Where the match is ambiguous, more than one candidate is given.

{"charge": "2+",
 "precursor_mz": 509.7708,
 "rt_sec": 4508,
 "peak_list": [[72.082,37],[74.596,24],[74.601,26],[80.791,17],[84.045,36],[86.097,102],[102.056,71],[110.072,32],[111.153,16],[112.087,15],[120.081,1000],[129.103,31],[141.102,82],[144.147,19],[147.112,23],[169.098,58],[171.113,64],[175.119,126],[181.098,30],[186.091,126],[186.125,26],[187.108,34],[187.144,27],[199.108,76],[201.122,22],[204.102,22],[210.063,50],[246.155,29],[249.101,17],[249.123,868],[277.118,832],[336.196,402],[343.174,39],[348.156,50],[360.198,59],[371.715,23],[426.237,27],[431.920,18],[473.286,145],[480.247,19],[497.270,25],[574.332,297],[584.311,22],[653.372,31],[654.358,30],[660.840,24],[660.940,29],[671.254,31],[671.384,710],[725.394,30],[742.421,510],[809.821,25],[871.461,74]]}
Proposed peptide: FEAPTLNAR - confident
Modifications: none
Monoisotopic mass: 1017.5243 Da
Mass error: +2.7 ppm
Explained intensity: 89%
Protein: NADH-ubiquinone oxidoreductase 75 kDa subunit, mitochondrial (nuo-5, Q9N4Y8)
Residues: 413-421
Stretches of unproven order: none
Ions assigned: imm(F) (120.081), a2 (249.123), b2 (277.118), y6 (671.384), y7 (742.421), y6(2+) (336.196), y5 (574.332), y4 (473.286), y1 (175.119), imm(L/I) (86.097), internal AP-28 (141.102), internal PT (199.108), y8 (871.461), imm(E) (102.056), internal PT-28 (171.113), y3 (360.198), internal AP (169.098), b3 (348.156), y3-17 (343.174), imm(E-18) (84.045), y6-18 (653.372), y7-17 (725.394), internal PT-18 (181.098), y6-17 (654.358), y2 (246.155), internal PTLN (426.237), internal PTLNA (497.270), y7(2+) (371.715), imm(R-17) (112.087)

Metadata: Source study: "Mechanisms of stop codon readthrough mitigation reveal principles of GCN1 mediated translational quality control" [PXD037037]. Species in the dataset: Caenorhabditis elegans and Homo sapiens. Protease: trypsin. Fragmentation by HCD; spectra measured on Q Exactive HF.